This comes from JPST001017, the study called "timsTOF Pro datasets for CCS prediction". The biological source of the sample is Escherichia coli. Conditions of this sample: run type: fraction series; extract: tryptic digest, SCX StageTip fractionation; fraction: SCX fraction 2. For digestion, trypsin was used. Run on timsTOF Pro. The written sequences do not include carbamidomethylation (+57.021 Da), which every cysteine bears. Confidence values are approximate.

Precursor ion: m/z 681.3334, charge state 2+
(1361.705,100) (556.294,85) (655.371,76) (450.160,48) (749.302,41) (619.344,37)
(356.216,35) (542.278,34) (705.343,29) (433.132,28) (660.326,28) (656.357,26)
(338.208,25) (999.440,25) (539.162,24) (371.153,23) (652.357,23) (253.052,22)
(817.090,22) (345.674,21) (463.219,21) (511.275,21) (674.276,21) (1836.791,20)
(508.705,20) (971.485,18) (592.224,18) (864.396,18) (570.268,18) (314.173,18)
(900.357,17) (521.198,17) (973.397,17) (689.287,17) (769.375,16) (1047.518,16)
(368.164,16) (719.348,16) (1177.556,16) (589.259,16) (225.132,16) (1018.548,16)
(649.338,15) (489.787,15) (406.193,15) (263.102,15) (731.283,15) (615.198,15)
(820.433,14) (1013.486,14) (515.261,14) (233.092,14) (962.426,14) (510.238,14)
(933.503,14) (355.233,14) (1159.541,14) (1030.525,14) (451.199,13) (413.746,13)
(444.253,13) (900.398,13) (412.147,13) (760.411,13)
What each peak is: {"338.208": "b3-H2O", "356.216": "b3", "556.294": "b5", "655.371": "b6", "689.287": "y7-H2O", "971.485": "b9-H2O"}
Candidates, best first:
- EILAEVYNGDAPA	0.90
Modified residues: none | Molecular formula: C60H92N14O22 | Precursor mass error: +0.9 ppm | Source protein: Porphobilinogen deaminase (hemC, Q8XAP3) | Location: 301-313 | Neutral mass: 1360.652 Da | Order taken from the database: E1-L3, A4-E5, Y7-A13